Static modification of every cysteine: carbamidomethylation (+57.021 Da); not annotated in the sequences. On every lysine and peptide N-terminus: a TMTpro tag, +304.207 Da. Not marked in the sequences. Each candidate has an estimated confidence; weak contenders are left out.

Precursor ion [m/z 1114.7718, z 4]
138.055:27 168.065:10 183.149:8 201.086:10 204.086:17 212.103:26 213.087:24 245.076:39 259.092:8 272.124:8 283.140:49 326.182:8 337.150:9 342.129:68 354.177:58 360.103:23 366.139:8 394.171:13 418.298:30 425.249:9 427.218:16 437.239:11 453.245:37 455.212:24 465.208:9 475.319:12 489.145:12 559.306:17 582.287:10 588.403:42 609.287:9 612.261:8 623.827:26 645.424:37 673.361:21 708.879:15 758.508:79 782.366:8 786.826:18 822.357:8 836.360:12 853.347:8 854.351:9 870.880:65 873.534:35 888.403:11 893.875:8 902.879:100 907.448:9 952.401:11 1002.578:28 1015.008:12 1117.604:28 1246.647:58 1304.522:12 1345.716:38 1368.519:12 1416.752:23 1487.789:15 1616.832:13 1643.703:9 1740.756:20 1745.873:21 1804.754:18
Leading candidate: LGLGIDEDEVAAEEPNAAVPDEIPPLEGDEDASRM[+15.9949]EEVD
P(correct): 0.90
Modifications: oxidation on M35; Molecular formula: C181[13C]7H296N44[15N]2O76S; Error: -0.6 ppm; Intensity explained: 79%; Protein: Heat shock protein HSP 90-beta (HSP90AB1, P08238); Taxon: Homo sapiens; Order taken from the database: P15-I23, P25-E27, G28-D31, A32-D39
Annotation: {"201.09": "int AE", "212.10": "int PN", "213.09": "int PD", "245.08": "int DE", "259.09": "int EE", "272.12": "int AAE", "283.14": "int PNA", "342.13": "int PDE", "354.18": "int PNAA", "360.10": "int DED", "418.30": "b1", "437.24": "int EIPP", "453.25": "int PNAAV", "455.21": "int PDEI", "475.32": "b2", "489.15": "int DEDE", "588.40": "b3", "609.29": "int PPLEGD", "645.42": "b4", "758.51": "b5", "822.36": "y15-CH4SO++", "854.35": "y15++", "870.88": "y16-CH4SO++", "873.53": "b6", "888.40": "y8-CH4SO", "893.88": "y16-H2O++", "902.88": "y16++", "952.40": "y8", "1002.58": "b7", "1117.60": "b8", "1246.65": "b9", "1304.52": "y12-CH4SO", "1345.72": "b10", "1368.52": "y12", "1416.75": "b11", "1487.79": "b12", "1616.83": "b13", "1643.70": "y15-CH4SO", "1740.76": "y16-CH4SO", "1745.87": "b14", "1804.75": "y16"}

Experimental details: Sample: Homo sapiens. The protease here was trypsin. For these measurements the instrument was Orbitrap Exploris 480 and fragmentation was done by HCD.